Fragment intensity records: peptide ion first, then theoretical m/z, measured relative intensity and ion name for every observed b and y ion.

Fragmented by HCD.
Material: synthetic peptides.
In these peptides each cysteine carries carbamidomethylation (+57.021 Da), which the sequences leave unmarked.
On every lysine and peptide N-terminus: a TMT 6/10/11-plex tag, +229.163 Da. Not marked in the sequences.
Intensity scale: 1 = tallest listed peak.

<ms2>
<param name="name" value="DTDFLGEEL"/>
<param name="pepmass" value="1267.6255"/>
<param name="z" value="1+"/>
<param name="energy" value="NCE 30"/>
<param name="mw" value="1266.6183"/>
<peak_mz>345.20 446.24 561.27 707.36 708.34 821.42 878.45 1007.49 1136.53</peak_mz>
<h>0.200 0.110 1.000 0.030 0.620 0.740 0.260 0.580 0.510</h>
<assignment>"b1" "b2" "b3" "y6" "b4" "b5" "b6" "b7" "b8"</assignment>
</ms2>

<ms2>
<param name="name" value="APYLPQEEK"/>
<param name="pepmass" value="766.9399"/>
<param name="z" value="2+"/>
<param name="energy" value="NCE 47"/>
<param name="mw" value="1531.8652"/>
<peak_mz>301.21 376.28 398.26 505.32 561.32 634.36 674.41 762.42 859.47 972.56 1232.67</peak_mz>
<h>1.000 0.330 0.280 0.220 0.380 0.160 0.090 0.080 0.290 0.020 0.010</h>
<assignment>"b1" "y1" "b2" "y2" "b3" "y3" "b4" "y4" "y5" "y6" "y8"</assignment>
</ms2>

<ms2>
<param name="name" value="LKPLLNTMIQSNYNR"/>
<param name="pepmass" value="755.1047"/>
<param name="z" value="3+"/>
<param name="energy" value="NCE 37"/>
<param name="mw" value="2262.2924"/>
<peak_mz>175.12 289.16 343.25 350.76 399.29 452.23 455.83 512.37 566.27 569.39 619.92 653.30 685.44 700.51 741.98 781.36 806.01 849.52 894.44 910.65 961.03 1023.73 1025.48 1045.10 1126.53 1137.78 1240.57 1353.66 1369.86 1563.79</peak_mz>
<h>0.320 0.040 0.390 0.540 0.040 0.100 0.770 0.490 0.070 0.910 1.000 0.300 0.620 0.200 0.290 0.530 0.110 0.060 0.480 0.070 0.190 0.070 0.300 0.210 0.240 0.060 0.360 0.180 0.070 0.310</h>
<assignment>"y1" "y2" "b1" "b2++" "b3++" "y3" "b4++" "b5++" "y4" "b6++" "b7++" "y5" "b8++" "b2" "b9++" "y6" "b10++" "b11++" "y7" "b4" "y14++" "b5" "y8" "b14++" "y9" "b6" "y10" "y11" "b8" "y13"</assignment>
</ms2>

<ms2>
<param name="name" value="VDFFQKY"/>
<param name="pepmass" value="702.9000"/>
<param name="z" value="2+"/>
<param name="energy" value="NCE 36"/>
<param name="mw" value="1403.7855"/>
<peak_mz>444.27 539.34 591.33 612.36 667.40 738.40 814.47 866.46 961.53</peak_mz>
<h>0.810 0.810 1.000 0.380 0.380 0.710 0.510 0.610 0.680</h>
<assignment>"b2" "y2" "b3" "b6++" "y3" "b4" "y4" "b5" "y5"</assignment>
</ms2>

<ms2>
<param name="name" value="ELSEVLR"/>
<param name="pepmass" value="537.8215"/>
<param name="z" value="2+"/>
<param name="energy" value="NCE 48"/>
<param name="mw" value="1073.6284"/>
<peak_mz>175.12 288.20 359.21 387.27 472.30 516.31 559.33 603.35 688.37 716.43 787.44</peak_mz>
<h>1.000 0.100 0.400 0.150 0.210 0.020 0.280 0.040 0.440 0.090 0.060</h>
<assignment>"y1" "y2" "b1" "y3" "b2" "y4" "b3" "y5" "b4" "y6" "b5"</assignment>
</ms2>

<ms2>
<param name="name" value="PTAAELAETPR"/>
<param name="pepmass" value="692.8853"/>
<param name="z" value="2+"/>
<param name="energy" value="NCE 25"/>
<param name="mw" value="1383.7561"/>
<peak_mz>175.12 272.17 373.22 428.27 499.31 570.34 573.30 686.38 699.39 812.47 815.43 886.46 957.50 1012.55 1113.60</peak_mz>
<h>0.070 0.170 1.000 0.140 0.150 0.140 0.070 0.470 0.450 0.140 0.080 0.180 0.100 0.480 0.220</h>
<assignment>"y1" "y2" "y3" "b2" "b3" "b4" "y5" "y6" "b5" "b6" "y7" "y8" "y9" "b8" "b9"</assignment>
</ms2>

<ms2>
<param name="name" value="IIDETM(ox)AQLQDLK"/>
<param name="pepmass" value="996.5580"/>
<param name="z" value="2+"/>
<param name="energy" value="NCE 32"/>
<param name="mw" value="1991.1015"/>
<peak_mz>343.25 376.28 456.34 489.36 571.37 604.39 700.41 732.45 801.46 845.53 948.49 973.59 1019.53 1044.63 1147.59 1191.66 1260.67 1292.71 1388.73 1421.75 1503.76 1536.78 1616.84 1649.86</peak_mz>
<h>0.560 0.460 0.300 1.000 0.770 0.240 0.260 0.230 0.190 0.200 0.070 0.120 0.060 0.160 0.080 0.020 0.040 0.030 0.030 0.070 0.090 0.040 0.020 0.040</h>
<assignment>"b1" "y1" "b2" "y2" "b3" "y3" "b4" "y4" "b5" "y5" "b6" "y6" "b7" "y7" "b8" "y8" "b9" "y9" "b10" "y10" "b11" "y11" "b12" "y12"</assignment>
</ms2>

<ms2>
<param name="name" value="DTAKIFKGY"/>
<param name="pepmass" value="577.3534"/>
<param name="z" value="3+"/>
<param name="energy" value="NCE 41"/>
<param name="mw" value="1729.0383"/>
<peak_mz>182.08 345.20 437.77 446.24 494.32 517.28 567.85 596.36 607.39 642.91 693.43 743.43 856.51 874.54 987.62 1134.69</peak_mz>
<h>0.060 0.730 0.560 0.400 0.300 0.410 0.300 0.630 0.120 0.130 0.510 1.000 0.530 0.300 0.130 0.070</h>
<assignment>"y1" "b1" "b4++" "b2" "b5++" "b3" "b6++" "y3" "y6++" "y7++" "y8++" "y4" "y5" "b4" "b5" "b6"</assignment>
</ms2>

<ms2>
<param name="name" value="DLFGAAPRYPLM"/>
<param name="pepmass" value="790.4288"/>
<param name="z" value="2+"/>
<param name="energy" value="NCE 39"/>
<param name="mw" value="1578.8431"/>
<peak_mz>150.06 263.14 345.20 360.20 458.28 523.26 529.30 605.35 610.83 659.36 662.37 679.36 715.90 733.41 776.41 804.45 847.45 901.50 918.49 975.51 1122.58 1235.66</peak_mz>
<h>0.020 0.100 1.000 0.220 0.340 0.110 0.400 0.210 0.040 0.040 0.300 0.010 0.040 0.540 0.200 0.580 0.080 0.030 0.090 0.190 0.180 0.300</h>
<assignment>"y1" "y2" "b1" "y3" "b2" "y4" "b8++" "b3" "b9++" "b10++" "b4" "y5" "b11++" "b5" "y6" "b6" "y7" "b7" "y8" "y9" "y10" "y11"</assignment>
</ms2>

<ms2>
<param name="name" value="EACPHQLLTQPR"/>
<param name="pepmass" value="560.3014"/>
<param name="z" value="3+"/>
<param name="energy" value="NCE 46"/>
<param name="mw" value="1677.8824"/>
<peak_mz>175.12 272.17 359.21 400.23 412.70 430.25 476.73 501.28 533.27 590.28 614.36 687.33 727.45 824.39 855.50 992.56 1089.62</peak_mz>
<h>0.140 0.200 0.400 0.040 0.120 0.660 0.140 0.150 0.020 1.000 0.180 0.040 0.210 0.050 0.150 0.040 0.020</h>
<assignment>"y1" "y2" "b1" "y3" "b5++" "b2" "b6++" "y4" "b7++" "b3" "y5" "b4" "y6" "b5" "y7" "y8" "y9"</assignment>
</ms2>

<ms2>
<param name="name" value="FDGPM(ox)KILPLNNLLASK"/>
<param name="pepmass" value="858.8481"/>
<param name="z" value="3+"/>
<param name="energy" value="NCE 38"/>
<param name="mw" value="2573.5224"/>
<peak_mz>376.28 377.24 463.31 492.27 534.34 549.29 575.82 599.87 632.36 647.43 656.41 688.90 737.43 760.51 793.38 793.97 850.99 874.56 891.58 908.02 964.56 988.60 1021.10 1042.14 1056.62 1099.65 1100.13 1101.68 1150.63 1198.74 1263.72 1311.82 1376.80 1424.90</peak_mz>
<h>0.417 0.181 0.694 1.000 0.986 0.139 0.236 0.250 0.542 0.806 0.139 0.681 0.042 0.306 0.014 0.083 0.097 0.222 0.069 0.167 0.097 0.319 0.056 0.069 0.028 0.042 0.042 0.097 0.028 0.889 0.042 0.194 0.069 0.042</h>
<assignment>"y1" "b1" "y2" "b2" "y3" "b3" "b6++" "y9++" "b7++" "y4" "y10++" "b8++" "b9++" "y5" "b5" "b10++" "b11++" "y6" "y12++" "b12++" "b13++" "y7" "b14++" "y15++" "b15++" "y16++" "b16++" "y8" "b6" "y9" "b7" "y10" "b8" "y11"</assignment>
</ms2>

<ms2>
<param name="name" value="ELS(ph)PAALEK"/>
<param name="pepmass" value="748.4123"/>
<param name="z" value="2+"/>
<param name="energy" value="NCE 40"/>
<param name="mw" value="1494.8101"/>
<peak_mz>359.21 376.28 472.30 505.32 618.40 689.44 760.48 857.53 878.42</peak_mz>
<h>1.000 0.750 0.360 0.300 0.230 0.220 0.070 0.420 0.030</h>
<assignment>"b1" "y1" "b2" "y2" "y3" "y4" "y5" "y6" "b6"</assignment>
</ms2>